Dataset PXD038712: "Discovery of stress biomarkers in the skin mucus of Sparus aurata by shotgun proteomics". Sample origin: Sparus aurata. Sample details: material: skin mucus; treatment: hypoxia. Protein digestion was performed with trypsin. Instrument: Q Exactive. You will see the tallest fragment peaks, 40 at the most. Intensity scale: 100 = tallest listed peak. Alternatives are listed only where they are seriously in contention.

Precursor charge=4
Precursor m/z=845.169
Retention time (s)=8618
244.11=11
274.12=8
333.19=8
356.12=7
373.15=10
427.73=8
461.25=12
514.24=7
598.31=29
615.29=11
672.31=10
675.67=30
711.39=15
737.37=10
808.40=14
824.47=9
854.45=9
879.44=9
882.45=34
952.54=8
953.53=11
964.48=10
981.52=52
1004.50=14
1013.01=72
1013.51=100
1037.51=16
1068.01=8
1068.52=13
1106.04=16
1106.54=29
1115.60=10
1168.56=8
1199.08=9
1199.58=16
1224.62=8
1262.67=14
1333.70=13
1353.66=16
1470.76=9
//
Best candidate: VNYHTGPIVWGEPGTNGQHAFYQLIHQGTR (almost certain, 99%)
Monoisotopic mass: 3376.6490 Da
Intensity explained: 86%
Backbone bonds with an ion: 20 of 29
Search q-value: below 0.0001
Protein match: Glucose-6-phosphate isomerase (GPI, A0A671XHK9)
Position in protein: 418-447
Organism: Sparus aurata
Precursor neutral mass: 3376.647 Da
Residues whose order the peaks leave open: V1-H4, P7-I8, G14-Q18, G28-T29
Assignments: y3 (333.19), y4 (461.25), y5 (598.31), y6 (711.39), y7 (824.47), y8 (952.54), y9 (1115.60), y10 (1262.67), y11 (1333.70), y12 (1470.76), y17++ (964.48), y18++ (1013.01), y18+++ (675.67), y20++ (1106.04), y21++ (1199.08), b4 (514.24), b5 (615.29), b6 (672.31), b8 (882.45), b9 (981.52), b11 (1224.62), b12 (1353.66), b29+++ (1068.52), y18-NH3++ (1004.50), a8 (854.45), int(WG) (244.11), int(WGE) (373.15), y18++ 13C (1013.51), y20++ 13C (1106.54), y21++ 13C (1199.58)